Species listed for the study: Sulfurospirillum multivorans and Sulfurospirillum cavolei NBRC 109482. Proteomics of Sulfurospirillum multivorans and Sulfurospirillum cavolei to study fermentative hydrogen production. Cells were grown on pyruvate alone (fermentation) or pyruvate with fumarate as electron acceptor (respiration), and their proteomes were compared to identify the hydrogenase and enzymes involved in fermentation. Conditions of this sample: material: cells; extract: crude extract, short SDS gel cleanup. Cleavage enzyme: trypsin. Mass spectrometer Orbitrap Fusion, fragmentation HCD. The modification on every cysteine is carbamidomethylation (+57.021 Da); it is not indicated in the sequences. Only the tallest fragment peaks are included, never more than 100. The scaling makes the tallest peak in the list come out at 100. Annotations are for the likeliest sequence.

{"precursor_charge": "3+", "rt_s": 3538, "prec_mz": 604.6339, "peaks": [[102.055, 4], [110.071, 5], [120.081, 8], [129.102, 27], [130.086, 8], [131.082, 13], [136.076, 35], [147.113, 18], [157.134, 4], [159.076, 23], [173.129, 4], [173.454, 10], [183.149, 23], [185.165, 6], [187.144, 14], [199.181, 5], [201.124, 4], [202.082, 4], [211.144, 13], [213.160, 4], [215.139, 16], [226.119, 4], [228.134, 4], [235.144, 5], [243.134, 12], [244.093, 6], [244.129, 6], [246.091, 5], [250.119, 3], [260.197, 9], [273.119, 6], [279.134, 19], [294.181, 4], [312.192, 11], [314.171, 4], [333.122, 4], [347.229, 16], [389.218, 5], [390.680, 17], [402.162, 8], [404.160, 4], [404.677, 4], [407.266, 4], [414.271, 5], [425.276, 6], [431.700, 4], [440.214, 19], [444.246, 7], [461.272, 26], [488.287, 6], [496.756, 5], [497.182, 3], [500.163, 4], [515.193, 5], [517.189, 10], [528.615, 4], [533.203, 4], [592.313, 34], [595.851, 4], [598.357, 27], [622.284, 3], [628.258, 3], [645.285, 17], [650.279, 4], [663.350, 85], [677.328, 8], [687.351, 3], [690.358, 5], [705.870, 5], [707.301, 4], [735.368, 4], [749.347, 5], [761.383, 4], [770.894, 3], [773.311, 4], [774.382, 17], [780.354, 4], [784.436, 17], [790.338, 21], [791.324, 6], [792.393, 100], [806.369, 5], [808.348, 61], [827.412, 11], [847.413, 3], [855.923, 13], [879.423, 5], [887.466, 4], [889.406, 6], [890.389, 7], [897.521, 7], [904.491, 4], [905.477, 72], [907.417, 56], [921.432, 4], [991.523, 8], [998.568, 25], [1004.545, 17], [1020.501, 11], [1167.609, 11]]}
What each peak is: y1+ +K at 147.113 | y2+ +L at 260.197 | y3+ +S at 347.229 | y4+ +N at 461.272 | y5+ +M at 592.313 | y6+ +A at 663.350 | y7+ +E at 792.393 | y8+ +L at 905.477 | y9+ +V at 1004.545 | y10+ +Y at 1167.609 | y12++ +DK at 705.870 | y14++ +NE at 827.412 | y15++ +G at 855.923 | b2+ +TG at 159.076 | b3+ +N at 273.119 | b4+ +E at 402.162 | b5+ +D at 517.189 | b6+ +K at 645.285 | b7+ +Y at 808.348 | b7++ at 404.677 | b8+ +V at 907.417 | b9+ +L at 1020.501 | y1-H2O+ at 129.102 | y1-NH3+ at 130.086 | y4-NH3+ at 444.246 | y7-H2O+ at 774.382 | y8-H2O+ at 887.466 | y13-H2O++ at 761.383 | y15-NH3++ at 847.413 | b5-NH3+ at 500.163 | b6-NH3+ at 628.258 | b7-H2O+ at 790.338 | b7-NH3+ at 791.324 | b8-H2O+ at 889.406 | b8-NH3+ at 890.389 | a2+ at 131.082 | a7+ at 780.354 | a8+ at 879.423 | internal SL-CO at 173.129 | internal VL-CO at 185.165 | internal SL at 201.124 | internal NS at 202.082 | internal VL at 213.160 | internal LE-CO at 215.139 | internal LE at 243.134 | internal NE at 244.093 | internal DK at 244.129 | internal MN at 246.091 | internal LEA at 314.171 | internal MNS at 333.122 | internal AMNS at 404.160 | immonium E at 102.055 | immonium Y at 136.076
Leading candidate: TGNEDKYVLEAMNSLK [secure]
Intensity explained: 71%; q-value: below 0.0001; Taxon: Sulfurospirillum multivorans; Neutral mass: 1810.880 Da; Order not shown by the fragments: none